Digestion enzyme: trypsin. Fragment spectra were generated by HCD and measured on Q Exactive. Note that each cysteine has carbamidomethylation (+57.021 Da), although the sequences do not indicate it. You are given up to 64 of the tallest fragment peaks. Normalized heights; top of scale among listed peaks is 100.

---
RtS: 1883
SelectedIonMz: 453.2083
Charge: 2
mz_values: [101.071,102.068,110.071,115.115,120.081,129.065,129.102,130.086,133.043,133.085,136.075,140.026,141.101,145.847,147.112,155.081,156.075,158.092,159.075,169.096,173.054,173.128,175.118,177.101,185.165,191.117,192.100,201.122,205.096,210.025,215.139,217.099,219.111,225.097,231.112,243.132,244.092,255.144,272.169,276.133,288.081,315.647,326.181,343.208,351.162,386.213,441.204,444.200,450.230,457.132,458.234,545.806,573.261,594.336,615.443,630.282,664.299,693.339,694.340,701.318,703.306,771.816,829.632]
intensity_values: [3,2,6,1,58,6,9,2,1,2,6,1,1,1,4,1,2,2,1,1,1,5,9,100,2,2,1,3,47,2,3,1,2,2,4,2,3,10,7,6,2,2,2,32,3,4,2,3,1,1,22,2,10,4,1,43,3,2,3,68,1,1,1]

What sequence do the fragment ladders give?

In neutral form, the 2+ precursor at m/z 453.2083 has a mass of 904.402 Da.

For the y series, read from the C-terminus and start from water plus a proton (19.018):
y1 175.118: +156.100 = R
y2 272.169: +97.051 = P
y3 343.208: +71.039 = A
y4 458.234: +115.026 = D
y5 573.261: +115.027 = D
y6 630.282: +57.021 = G
y7 701.318: +71.036 = A
Step from the final y ion to the whole peptide (MH+): 204.09 = a gap that may be F + G (this step gives no order)

Reading from the N-terminal end, the b series starts at a proton (1.007):
b2 205.096: +204.089 = a gap that may be F + G (this step gives no order)
b3 276.133: +71.037 = A

Putting the steps together: [gap 204.089]AGDDAPR. This is not a full sequence.

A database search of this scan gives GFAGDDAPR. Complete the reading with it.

- GF: calculated 204.090, observed 204.089
Its calculated mass is 904.404 Da, and the precursor gives 904.402.

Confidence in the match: 99%
Annotation: 175.118 is y1 +R; 272.169 is y2 +P; 343.208 is y3 +A; 458.234 is y4 +D; 573.261 is y5 +D; 630.282 is y6 +G; 315.647 is y6^2; 701.318 is y7 +A; 351.162 is y7^2; 205.096 is b2 +GF; 276.133 is b3 +A; 158.092 is y1-NH3; 255.144 is y2-NH3; 326.181 is y3-NH3; 441.204 is y4-NH3; 177.101 is a2; 444.200 is parent-H2O^2; 101.071 is internal-AG-CO; 129.065 is internal-AG; 141.101 is internal-AP-CO; 169.096 is internal-AP; 173.054 is internal-GD; 191.117 is internal-FA-CO; 219.111 is internal-FA; 244.092 is internal-AGD; 288.081 is internal-GDD; 120.081 is immonium F